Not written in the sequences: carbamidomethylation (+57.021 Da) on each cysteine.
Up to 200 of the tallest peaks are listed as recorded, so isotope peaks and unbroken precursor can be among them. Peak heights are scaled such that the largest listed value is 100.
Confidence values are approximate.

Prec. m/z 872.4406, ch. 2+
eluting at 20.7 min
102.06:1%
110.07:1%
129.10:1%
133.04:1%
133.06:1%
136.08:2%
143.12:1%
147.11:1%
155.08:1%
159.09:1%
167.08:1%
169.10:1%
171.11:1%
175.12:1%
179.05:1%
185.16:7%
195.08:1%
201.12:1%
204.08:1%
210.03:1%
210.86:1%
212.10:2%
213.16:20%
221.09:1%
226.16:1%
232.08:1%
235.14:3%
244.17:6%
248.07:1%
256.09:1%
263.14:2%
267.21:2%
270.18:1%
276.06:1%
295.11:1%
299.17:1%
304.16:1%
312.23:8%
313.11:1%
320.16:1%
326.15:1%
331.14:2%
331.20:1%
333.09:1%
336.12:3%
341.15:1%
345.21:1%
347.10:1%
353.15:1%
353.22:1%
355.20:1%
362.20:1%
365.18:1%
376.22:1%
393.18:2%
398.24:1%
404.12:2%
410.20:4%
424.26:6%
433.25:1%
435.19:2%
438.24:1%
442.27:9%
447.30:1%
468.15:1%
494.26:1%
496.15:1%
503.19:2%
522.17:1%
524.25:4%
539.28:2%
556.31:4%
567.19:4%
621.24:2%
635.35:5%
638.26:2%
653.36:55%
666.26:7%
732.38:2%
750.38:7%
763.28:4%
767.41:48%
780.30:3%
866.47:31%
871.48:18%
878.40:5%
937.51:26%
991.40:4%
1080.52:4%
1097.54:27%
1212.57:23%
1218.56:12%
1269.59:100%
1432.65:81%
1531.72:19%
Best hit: VLVYGDCAVNPNPTPK
Posterior probability: 99%
Elemental formula: C77H122N20O24S; Calculated monoisotopic mass: 1742.8662 Da; Precursor mass error: +0.3 ppm; Explained intensity: 86%; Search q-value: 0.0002
Peak assignments:
| m/z | ion |
|---|---|
| 147.11 | y1 |
| 244.17 | y2 |
| 345.21 | y3 |
| 442.27 | y4 |
| 556.31 | y5 |
| 653.36 | y6 |
| 767.41 | y7 |
| 866.47 | y8 |
| 937.51 | y9 |
| 1097.54 | y10 |
| 1212.57 | y11 |
| 1269.59 | y12 |
| 1432.65 | y13 |
| 1531.72 | y14 |
| 213.16 | b2 |
| 312.23 | b3 |
| 129.10 | y1-H2O |
| 226.16 | y2-H2O |
| 424.26 | y4-H2O |
| 539.28 | y5-NH3 |
| 635.35 | y6-H2O |
| 750.38 | y7-NH3 |
| 1080.52 | y10-NH3 |
| 185.16 | a2 |
| 143.12 | internal AV-CO |
| 171.11 | internal AV |
| 204.08 | internal CA-CO |
| 212.10 | internal NP |
| 221.09 | internal YG |
| 232.08 | internal CA |
| 235.14 | internal VY-CO |
| 248.07 | internal DC-CO |
| 263.14 | internal VY |
| 276.06 | internal DC |
| 320.16 | internal VYG |
| 326.15 | internal NPN |
| 331.14 | internal CAV |
| 333.09 | internal GDC |
| 336.12 | internal YGD |
| 347.10 | internal DCA |
| 376.22 | internal LVY |
| 404.12 | internal GDCA |
| 410.20 | internal PNPT |
| 435.19 | internal VYGD |
| 496.15 | internal YGDC |
| 133.04 | imm C(cam) |
| 136.08 | imm Y |

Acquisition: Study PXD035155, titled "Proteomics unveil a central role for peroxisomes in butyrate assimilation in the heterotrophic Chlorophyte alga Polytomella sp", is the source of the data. Derived from Polytomella sp. SAG 198.80. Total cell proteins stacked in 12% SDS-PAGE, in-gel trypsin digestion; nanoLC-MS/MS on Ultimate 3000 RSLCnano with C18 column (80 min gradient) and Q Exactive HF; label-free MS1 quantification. Sample details: strain: SAG 198.80; material: cells; medium: HBP medium with butyrate (1 gC/L); time: exponential growth phase. The proteins underwent trypsin digestion. The mass spectrometer was Q Exactive HF.